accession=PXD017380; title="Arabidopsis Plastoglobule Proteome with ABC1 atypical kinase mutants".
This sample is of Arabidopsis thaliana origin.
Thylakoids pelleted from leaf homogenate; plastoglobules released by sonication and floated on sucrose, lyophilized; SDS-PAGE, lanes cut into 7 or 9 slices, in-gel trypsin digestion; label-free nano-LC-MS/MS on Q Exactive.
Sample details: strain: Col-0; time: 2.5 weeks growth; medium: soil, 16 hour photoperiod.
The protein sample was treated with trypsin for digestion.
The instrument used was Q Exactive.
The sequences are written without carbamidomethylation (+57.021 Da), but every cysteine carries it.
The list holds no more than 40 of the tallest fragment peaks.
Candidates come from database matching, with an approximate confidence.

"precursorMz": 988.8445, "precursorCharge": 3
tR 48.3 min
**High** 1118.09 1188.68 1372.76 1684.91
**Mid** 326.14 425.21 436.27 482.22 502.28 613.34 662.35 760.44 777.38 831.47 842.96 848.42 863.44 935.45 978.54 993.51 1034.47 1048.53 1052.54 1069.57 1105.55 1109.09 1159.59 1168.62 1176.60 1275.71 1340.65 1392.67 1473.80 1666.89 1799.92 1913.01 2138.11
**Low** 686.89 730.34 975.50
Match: (fo)-EAPVGFTPPQLDPNTPSPIFAGSTGGLLR, strong, 85%
Calculated mass: 2963.5029 Da; Bonds covered: 14 of 28
What each peak is: 482.22 b5 | 686.89 y14++ | 730.34 b7 | 760.44 y8 | 831.47 y9 | 842.96 y17++ | 978.54 y10 | 1069.57 y21++ | 1109.09 y22-H2O++ | 1118.09 y22++ | 1168.62 y23++ | 1188.68 y12 | 1275.71 y13 | 1372.76 y14 | 1473.80 y15 | 1666.89 y17-H2O | 1684.91 y17 | 1799.92 y18 | 1913.01 y19 | 2138.11 y21